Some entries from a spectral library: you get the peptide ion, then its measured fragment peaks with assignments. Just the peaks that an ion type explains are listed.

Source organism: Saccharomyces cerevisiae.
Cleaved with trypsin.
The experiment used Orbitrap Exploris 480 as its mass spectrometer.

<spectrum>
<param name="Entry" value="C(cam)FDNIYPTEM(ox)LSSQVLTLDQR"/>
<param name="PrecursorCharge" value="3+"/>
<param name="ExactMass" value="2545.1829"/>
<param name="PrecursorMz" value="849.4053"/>
<mzs>745.422 303.177 632.337 1146.607 844.488 650.258 1059.587 475.187 531.289 813.328 633.234 622.265 972.541 418.204 136.076 537.181 280.112 1259.691 423.133 308.107 216.100 588.274 277.087 796.297 175.118 948.985 120.081 785.330 228.135 101.072</mzs>
<intensities>100 95 79 72 63 62 56 37 32 31 31 31 27 27 27 26 26 25 18 17 15 15 15 12 12 12 12 12 11 11</intensities>
<ion>"y(6)" "y(2)" "y(5)" "y(10)" "y(7)" "b(5)" "y(9)" "internal PTEM(ox)" "y(4)" "b(6)" "b(5)-NH3" "a(5)" "y(8)" "y(3)" "Imm-Y" "b(4)" "a(2)" "y(11)" "b(3)" "b(2)" "internal SQ" "internal PTEM(ox)L" "internal EM(ox)" "b(6)-NH3" "y(1)" "y(16) 2+" "Imm-F" "a(6)" "internal NI" "Imm-Q"</ion>
</spectrum>
Match probability: 0.99

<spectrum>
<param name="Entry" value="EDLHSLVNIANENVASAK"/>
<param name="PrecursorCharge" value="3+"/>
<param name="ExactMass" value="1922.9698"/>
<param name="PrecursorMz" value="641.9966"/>
<mzs>908.450 832.418 903.450 794.401 677.330 589.330 129.102 695.339 147.113 201.125 305.181 582.255 376.220 718.373 475.290 815.389 244.094 454.729 890.433 218.150 886.420 668.322 130.087 446.212 495.227 214.117</mzs>
<intensities>100 72 47 38 36 27 25 24 24 22 22 20 19 18 17 16 16 15 12 12 11 11 10 10 9 8</intensities>
<ion>"b(8)" "y(8)" "y(9)" "b(7)" "b(6)-H2O" "y(6)" "y(1)-H2O" "b(6)" "y(1)" "y(2)-NH3" "y(3)" "b(5)" "y(4)" "y(7)" "y(5)" "y(8)-NH3" "internal NE" "b(8) 2+" "b(8)-H2O" "y(2)" "y(9)-NH3" "b(12) 2+" "y(1)-NH3" "b(8)-NH3 2+" "b(4)" "internal VN"</ion>
</spectrum>
Match probability: 0.99

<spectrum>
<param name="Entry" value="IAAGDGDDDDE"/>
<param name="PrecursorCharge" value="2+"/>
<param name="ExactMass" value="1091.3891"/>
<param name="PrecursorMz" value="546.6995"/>
<mzs>148.060 185.128 102.055 130.050 263.087 157.134 245.077 231.060 428.213 203.066 256.166 288.083 345.104 244.094 315.131 600.260 173.055 346.088 403.108 830.311 715.291 410.203 313.187 129.066 143.081 378.115 145.061 230.079</mzs>
<intensities>100 52 44 35 34 31 18 18 14 13 13 12 12 11 11 11 10 10 9 7 5 5 4 4 4 4 4 3</intensities>
<ion>"y(1)" "b(2)" "Imm-E" "y(1)-H2O" "y(2)" "a(2)" "y(2)-H2O" "internal DD" "b(5)" "internal DD-CO" "b(3)" "internal DGD" "internal GDGD" "internal AGD" "internal AAGD" "b(7)" "internal GD" "internal DDD" "internal DGDD" "b(9)" "b(8)" "b(5)-H2O" "b(4)" "internal AG" "internal AA" "y(3)" "internal GD-CO" "internal GDG"</ion>
</spectrum>
Match probability: 0.99